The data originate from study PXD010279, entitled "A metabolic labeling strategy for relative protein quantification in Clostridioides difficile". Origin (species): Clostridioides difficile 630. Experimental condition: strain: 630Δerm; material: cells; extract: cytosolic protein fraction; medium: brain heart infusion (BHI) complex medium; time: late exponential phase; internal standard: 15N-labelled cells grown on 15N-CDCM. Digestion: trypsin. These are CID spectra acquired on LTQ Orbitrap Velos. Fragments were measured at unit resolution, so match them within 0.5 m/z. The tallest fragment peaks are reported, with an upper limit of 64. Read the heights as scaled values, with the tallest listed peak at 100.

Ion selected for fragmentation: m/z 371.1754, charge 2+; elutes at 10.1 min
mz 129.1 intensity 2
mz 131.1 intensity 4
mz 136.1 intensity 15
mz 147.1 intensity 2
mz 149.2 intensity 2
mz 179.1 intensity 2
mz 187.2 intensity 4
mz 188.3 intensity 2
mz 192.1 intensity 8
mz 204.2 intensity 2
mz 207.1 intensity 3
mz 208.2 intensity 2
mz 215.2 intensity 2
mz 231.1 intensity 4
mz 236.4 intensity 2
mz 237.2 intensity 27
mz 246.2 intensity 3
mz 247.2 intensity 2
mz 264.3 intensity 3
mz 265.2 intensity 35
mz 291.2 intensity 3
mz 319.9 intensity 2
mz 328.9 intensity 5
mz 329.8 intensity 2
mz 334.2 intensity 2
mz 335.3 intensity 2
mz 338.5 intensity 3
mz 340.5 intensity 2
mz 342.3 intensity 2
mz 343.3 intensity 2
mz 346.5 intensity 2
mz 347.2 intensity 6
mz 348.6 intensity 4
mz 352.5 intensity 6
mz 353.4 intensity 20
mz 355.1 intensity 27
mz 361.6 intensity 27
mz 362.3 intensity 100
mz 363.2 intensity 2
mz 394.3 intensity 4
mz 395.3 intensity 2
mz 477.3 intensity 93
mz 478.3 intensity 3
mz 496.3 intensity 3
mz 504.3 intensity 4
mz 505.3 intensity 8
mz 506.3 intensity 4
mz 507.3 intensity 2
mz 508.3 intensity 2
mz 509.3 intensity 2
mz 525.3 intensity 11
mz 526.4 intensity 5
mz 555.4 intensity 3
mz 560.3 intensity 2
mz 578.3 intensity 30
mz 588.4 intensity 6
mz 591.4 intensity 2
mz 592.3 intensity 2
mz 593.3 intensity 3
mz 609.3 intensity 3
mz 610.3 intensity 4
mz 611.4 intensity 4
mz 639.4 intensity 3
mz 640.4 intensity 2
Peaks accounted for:
y2-17 187.2
y2 204.2
a2 237.2
b2 265.2
y3 291.2
y5 477.3
y5 isotope 478.3
y6 578.3
Likeliest peptide: YTDASGK
Match confidence: very strong
Mods: none; Error: +2.9 ppm; Share of listed intensity explained: 36%; Protein's organism: Clostridioides difficile; Precursor neutral mass: 740.336 Da